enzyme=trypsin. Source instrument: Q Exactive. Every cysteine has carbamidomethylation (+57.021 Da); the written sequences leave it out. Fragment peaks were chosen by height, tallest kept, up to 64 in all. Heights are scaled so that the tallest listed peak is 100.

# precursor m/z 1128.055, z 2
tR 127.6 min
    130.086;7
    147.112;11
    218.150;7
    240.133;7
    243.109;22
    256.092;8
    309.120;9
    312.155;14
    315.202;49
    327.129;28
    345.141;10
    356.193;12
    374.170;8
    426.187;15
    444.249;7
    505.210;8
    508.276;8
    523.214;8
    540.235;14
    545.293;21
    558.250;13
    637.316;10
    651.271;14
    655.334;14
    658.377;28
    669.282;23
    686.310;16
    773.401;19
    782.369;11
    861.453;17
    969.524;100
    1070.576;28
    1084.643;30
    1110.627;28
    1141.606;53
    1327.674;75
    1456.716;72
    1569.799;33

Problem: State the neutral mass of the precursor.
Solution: That works out to 2254.095 Da: (m/z − 1.00728) × 2.

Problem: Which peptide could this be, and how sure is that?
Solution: ADGTVNQIEGEATPVN[Deamidated]LTEPAK (prob. 99%)

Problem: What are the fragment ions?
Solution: y1-NH3+ 130.086, y1+ 147.112, y2+ 218.150, internal NQ 243.109, internal PVN[Deamidated] 312.155, y3+ 315.202, b4-H2O+ 327.129, b4+ 345.141, internal NQI 356.193, y4+ 444.249, b6-H2O+ 540.235, y5+ 545.293, b6+ 558.250, y13-H2O++ 655.334, y6+ 658.377, b7-NH3+ 669.282, b7+ 686.310, y7+ 773.401, b8-NH3+ 782.369, y9+ 969.524, y10+ 1070.576, y11+ 1141.606, y13+ 1327.674, y14+ 1456.716, y15+ 1569.799

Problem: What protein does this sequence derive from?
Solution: Apolipoprotein D (APOD, P05090), residues 83 to 104.